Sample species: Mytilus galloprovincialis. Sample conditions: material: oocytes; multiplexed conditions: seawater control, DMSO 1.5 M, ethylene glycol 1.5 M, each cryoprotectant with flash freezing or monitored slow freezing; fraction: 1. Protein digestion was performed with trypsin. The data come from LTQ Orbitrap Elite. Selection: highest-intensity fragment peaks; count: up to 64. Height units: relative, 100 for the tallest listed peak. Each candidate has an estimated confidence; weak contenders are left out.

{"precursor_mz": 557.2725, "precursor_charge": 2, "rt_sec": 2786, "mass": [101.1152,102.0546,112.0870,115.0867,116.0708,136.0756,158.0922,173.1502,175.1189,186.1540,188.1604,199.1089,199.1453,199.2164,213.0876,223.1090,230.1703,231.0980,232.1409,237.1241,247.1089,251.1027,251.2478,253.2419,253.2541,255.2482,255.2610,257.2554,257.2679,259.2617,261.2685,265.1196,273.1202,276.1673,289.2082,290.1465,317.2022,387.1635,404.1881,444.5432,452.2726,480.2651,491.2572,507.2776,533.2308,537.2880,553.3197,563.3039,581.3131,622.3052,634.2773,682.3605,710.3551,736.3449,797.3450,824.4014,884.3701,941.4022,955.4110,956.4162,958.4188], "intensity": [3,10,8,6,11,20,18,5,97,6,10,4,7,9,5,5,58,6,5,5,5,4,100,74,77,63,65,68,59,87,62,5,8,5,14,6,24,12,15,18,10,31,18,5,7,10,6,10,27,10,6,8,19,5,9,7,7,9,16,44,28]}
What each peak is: 102.0546 imm(E); 112.0870 imm(R-NH3); 136.0756 imm(Y); 158.0922 y1-NH3; 175.1189 y1; 230.1703 cleaved tag; 273.1202 y2-NH3; 289.2082 a1; 290.1465 y2; 317.2022 b1; 387.1635 y3-NH3; 404.1881 y3; 452.2726 a2; 480.2651 b2; 533.2308 y4; 553.3197 a3; 563.3039 b3-H2O; 581.3131 b3; 634.2773 y5; 682.3605 a4; 710.3551 b4; 797.3450 y6; 824.4014 b5
Suggested sequence: [TMT6plex]-SYTENDR (0.99)
Modified residues: a TMT 6/10/11-plex tag on the N-terminus
Elemental formula: C43[13C]4H73N12[15N]O18
Intensity explained: 32%
Bonds covered: 6 of 6